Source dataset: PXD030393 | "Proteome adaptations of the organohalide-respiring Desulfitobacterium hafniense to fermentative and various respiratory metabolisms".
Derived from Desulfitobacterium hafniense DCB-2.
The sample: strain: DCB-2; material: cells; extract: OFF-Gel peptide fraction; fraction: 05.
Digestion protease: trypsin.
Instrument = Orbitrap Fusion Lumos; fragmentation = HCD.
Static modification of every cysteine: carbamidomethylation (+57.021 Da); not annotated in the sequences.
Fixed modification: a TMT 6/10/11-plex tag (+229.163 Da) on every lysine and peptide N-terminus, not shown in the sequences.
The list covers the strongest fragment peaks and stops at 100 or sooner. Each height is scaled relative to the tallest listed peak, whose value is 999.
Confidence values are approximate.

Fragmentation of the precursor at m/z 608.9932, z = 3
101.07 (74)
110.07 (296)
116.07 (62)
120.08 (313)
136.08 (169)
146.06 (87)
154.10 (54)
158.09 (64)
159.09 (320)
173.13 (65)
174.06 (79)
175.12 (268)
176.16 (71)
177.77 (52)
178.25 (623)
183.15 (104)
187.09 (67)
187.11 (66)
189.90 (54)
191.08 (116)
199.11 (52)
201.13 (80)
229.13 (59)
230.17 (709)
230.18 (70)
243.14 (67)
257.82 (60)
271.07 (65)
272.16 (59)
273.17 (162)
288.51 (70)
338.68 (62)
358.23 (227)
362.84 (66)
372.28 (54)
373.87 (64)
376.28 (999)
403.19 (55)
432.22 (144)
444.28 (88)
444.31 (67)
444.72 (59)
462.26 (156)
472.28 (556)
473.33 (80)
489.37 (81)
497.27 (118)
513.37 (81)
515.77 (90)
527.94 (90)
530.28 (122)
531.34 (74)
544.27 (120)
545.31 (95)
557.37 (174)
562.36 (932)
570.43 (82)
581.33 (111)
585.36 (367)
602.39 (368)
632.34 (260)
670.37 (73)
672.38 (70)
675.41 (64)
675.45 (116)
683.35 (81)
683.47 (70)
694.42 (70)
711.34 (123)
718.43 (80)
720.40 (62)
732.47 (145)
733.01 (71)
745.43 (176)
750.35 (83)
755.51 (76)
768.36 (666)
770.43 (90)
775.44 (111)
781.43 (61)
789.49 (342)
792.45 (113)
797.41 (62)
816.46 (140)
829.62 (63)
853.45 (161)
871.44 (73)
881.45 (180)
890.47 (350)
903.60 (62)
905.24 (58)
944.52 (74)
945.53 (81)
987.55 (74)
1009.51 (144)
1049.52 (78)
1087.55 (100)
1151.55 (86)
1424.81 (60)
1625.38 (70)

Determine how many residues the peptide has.
The peptide is 15 residues long.

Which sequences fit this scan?
FCSSGLQAISLAADR (very strong, 99%)

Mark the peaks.
imm. Q 101.07, imm. F 120.08, y1-17 158.09, y1 175.12, cleaved tag 230.17, y4 432.22, y5 545.31, y6 632.34, a4 683.35, b4 711.34, y7 745.43, b5-18 750.35, b5 768.36, y8 816.46, a6 853.45, b6 881.45, y9 944.52, y9 13C 945.53, b7 1009.51

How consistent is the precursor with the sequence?
Theoretical m/z = 608.9874, thus error = +9.6 ppm.

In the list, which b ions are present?
b4, b5, b6 and b7.

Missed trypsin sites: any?
Zero.